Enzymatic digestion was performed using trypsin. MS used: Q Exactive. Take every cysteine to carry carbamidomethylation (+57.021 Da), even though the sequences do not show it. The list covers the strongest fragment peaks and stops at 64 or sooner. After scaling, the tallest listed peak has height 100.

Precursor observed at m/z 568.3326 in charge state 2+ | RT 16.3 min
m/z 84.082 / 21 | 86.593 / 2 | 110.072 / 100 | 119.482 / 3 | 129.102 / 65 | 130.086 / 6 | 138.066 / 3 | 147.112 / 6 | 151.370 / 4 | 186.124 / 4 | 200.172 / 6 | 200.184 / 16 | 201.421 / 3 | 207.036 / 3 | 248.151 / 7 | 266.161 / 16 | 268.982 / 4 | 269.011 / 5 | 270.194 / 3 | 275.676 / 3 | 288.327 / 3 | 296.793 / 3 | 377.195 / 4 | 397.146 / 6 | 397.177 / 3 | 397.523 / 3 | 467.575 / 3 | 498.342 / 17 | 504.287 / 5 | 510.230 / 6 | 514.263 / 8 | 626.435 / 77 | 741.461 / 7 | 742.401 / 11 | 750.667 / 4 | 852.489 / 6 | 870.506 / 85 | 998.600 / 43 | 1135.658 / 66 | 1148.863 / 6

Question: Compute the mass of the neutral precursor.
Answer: (m/z − 1.00728) × 2 = 1134.651 Da.

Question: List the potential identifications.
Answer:
#1 HKEDIRPLK (prob. 99%)

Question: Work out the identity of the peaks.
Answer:
mz,ion
110.072,imm H
870.506,y7
626.435,y5
1135.658,prec
129.102,y1-18
998.600,y8
84.082,imm K-17
266.161,b2
514.263,int(EDIR)
741.461,y6
248.151,b2-18
852.489,y7-18
510.230,b4
147.112,y1
130.086,y1-17
377.195,b3-18
270.194,int(IR)

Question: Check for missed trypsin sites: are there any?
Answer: Yes, 1; the enzyme did not cut after K2.

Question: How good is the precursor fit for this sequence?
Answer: The error is -0.3 ppm relative to the theoretical m/z of 568.3327.